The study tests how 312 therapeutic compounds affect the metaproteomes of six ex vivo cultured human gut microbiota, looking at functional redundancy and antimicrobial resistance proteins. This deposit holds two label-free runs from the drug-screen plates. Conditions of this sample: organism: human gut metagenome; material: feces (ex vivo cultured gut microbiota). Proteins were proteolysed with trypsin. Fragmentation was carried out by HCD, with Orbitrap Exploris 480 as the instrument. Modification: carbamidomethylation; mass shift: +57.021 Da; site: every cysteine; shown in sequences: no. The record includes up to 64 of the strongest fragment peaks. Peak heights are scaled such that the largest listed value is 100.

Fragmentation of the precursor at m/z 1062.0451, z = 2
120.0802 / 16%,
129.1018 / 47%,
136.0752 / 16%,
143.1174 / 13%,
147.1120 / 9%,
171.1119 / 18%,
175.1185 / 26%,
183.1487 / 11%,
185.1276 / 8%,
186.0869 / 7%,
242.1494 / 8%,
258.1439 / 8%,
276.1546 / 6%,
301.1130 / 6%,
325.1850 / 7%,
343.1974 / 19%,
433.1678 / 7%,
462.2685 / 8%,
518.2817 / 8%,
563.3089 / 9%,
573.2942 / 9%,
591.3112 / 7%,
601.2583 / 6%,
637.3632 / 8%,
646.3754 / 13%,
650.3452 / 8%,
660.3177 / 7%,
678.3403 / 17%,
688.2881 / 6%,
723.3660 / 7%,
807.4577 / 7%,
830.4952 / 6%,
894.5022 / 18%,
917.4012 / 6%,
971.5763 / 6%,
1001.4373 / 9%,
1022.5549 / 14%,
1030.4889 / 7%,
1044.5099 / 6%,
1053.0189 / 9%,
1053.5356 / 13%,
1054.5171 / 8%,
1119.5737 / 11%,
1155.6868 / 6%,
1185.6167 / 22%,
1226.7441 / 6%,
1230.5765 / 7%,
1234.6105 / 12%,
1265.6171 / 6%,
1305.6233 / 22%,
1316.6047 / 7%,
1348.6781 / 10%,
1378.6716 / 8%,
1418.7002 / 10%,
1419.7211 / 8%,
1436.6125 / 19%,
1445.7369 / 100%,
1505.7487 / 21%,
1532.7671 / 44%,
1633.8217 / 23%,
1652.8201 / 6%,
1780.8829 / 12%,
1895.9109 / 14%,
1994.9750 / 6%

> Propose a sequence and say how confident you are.
KVDFTSPYYQSGLSYLVR
Confidence in the match: 99%

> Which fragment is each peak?
175.12: y1, 637.36: y5, 807.46: y7, 894.50: y8, 1022.55: y9, 1185.62: y10, 1348.68: y11, 1445.74: y12, 723.37: y12++, 1532.77: y13, 1633.82: y14, 1780.88: y15, 1895.91: y16, 1994.98: y17, 343.20: b3, 591.31: b5, 678.34: b6, 1316.60: b11, 325.19: b3-H2O, 573.29: b5-H2O, 650.35: a6, 1053.02: precursor-H2O++, 1053.54: precursor-NH3++, 143.12: int GL-CO, 171.11: int GL, 258.14: int SGL, 120.08: Imm-F, 136.08: Imm-Y

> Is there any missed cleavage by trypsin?
1 found, after K1.